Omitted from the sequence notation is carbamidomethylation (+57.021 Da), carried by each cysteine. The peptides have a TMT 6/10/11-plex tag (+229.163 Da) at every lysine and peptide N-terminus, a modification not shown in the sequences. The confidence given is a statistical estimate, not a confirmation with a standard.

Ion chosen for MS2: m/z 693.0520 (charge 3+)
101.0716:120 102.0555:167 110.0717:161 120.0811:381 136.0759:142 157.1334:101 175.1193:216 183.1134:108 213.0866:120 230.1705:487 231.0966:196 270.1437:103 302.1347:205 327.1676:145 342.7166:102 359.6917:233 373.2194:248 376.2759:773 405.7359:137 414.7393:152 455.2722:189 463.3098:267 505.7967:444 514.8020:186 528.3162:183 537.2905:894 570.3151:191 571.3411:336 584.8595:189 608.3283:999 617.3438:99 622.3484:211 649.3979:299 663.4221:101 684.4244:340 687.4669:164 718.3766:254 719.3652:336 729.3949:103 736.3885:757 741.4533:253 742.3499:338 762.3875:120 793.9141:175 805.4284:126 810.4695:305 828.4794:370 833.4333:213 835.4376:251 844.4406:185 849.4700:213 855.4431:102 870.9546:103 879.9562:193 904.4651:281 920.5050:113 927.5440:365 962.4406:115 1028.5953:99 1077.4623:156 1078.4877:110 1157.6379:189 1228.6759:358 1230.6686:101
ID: unidentified
Neutral mass: 2076.134 Da

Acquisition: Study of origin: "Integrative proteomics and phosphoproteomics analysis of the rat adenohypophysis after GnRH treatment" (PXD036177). The sample originates from Rattus norvegicus. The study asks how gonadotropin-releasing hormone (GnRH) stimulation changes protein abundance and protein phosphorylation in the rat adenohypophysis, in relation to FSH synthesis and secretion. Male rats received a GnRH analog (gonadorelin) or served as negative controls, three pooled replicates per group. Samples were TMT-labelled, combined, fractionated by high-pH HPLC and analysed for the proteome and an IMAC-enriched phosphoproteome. Conditions of this sample: material: adenohypophysis; multiplexed conditions: negative control and GnRH (gonadorelin) treated. For digestion, trypsin was used. Instrument used: Q Exactive HF. Fragmentation used: HCD.